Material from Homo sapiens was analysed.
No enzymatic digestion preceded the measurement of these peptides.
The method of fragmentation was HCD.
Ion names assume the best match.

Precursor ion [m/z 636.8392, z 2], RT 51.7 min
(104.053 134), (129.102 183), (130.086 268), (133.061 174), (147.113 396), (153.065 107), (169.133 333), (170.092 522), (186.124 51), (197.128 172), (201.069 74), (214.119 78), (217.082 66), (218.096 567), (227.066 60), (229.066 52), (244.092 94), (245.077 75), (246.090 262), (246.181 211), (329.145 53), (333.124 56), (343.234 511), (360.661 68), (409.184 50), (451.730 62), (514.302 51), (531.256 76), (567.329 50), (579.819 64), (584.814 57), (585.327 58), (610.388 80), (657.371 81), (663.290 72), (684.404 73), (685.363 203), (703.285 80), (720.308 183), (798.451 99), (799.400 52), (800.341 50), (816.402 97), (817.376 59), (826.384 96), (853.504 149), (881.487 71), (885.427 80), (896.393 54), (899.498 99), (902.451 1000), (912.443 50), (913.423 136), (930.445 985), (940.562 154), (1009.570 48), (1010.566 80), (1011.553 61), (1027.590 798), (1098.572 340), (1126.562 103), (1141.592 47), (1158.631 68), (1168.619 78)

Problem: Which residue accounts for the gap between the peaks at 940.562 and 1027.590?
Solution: A difference of 87.028 is observed; it matches serine (S), residue mass 87.032.

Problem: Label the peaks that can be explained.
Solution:
147.113: y1 +K
246.181: y2 +V
343.234: y3 +P
610.388: y6 +GPL
940.562: y9 +SSR
1027.590: y10 +S
514.302: y10^2
1158.631: y11 +M
579.819: y11^2
246.090: b2 +NM
333.124: b3 +S
663.290: b6 +SSR
720.308: b7 +G
360.661: b7^2
409.184: b8^2 +P
930.445: b9 +L
1126.562: b11 +PV
129.102: y1-18
130.086: y1-17
1009.570: y10-18
1010.566: y10-17
1141.592: y11-17
229.066: b2-17
703.285: b7-17
800.341: b8-17
912.443: b9-18
913.423: b9-17
218.096: a2
902.451: a9
1098.572: a11
169.133: internal PV-28
197.128: internal PV
104.053: immonium M

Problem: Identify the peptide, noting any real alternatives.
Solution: NMSSSRGPLPVK
Reliability: 0.99

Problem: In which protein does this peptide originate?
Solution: RNA-binding motif protein, X chromosome (RBMX, P38159), residues 139 to 150; the same sequence is also encoded elsewhere (other genes: 1).

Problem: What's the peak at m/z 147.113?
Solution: m/z 147.113 is due to y1, that is, the last residue (K), charge 1+.

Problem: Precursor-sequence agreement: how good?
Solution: Calculated m/z 636.8401 implies an error of -1.4 ppm.

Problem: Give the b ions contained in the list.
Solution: b2, b3, b6, b7, b8, b9 and b11.